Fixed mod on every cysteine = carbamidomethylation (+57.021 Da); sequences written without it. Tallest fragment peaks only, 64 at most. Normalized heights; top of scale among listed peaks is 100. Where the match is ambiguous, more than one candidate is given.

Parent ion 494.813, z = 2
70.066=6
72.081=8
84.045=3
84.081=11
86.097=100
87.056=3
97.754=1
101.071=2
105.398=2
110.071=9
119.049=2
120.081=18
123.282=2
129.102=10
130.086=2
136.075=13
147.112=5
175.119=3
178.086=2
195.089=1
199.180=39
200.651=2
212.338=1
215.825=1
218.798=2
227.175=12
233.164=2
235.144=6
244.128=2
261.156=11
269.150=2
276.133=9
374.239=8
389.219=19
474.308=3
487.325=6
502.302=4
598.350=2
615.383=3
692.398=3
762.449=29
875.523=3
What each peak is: y1+ +K = 147.112 | y2+ +N = 261.156 | y4+ +LI = 487.325 | y6+ +FQ = 762.449 | y7+ +I = 875.523 | b2+ +II = 227.175 | b3+ +F = 374.239 | b4+ +Q = 502.302 | b5+ +L = 615.383 | y1-H2O+ = 129.102 | y1-NH3+ = 130.086 | y2-NH3+ = 244.128 | a2+ = 199.180 | a4+ = 474.308 | internal FQ = 276.133 | internal IFQ = 389.219 | imm. Q-NH3 = 84.045 | imm. K-NH3 = 84.081 | imm. L/I = 86.097 | imm. N = 87.056 | imm. Q = 101.071 | imm. F = 120.081
Putative peptide: IIFQLINK
P(correct): 99%
Alternatives: none close
Monoisotopic mass: 987.6117 Da
Explained intensity: 81%
Cleavages seen: 7 of 7
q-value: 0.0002
Source protein: non-reducing end alpha-L-arabinofuranosidase (Fjoh_3113, A5FF88)
Location: 154-161
Protein's organism: Flavobacterium johnsoniae
Precursor neutral mass: 987.611 Da

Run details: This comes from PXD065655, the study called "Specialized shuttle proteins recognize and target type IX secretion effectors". This one is from Flavobacterium johnsoniae. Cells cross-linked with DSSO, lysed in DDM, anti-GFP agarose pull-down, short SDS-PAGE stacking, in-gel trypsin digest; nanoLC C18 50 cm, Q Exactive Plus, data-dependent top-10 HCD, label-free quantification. Conditions of this sample: strain: CJ1827 (streptomycin-resistant derivative of ATCC 17061); material: cell lysate; medium: Casitone Yeast Extract (CYE); extract: anti-GFP co-immunoprecipitation after DSSO cross-linking. Protease used: trypsin. The peptides were measured on Q Exactive Plus. Where isotope peaks gave a fragment's charge, it was converted to its singly charged m/z.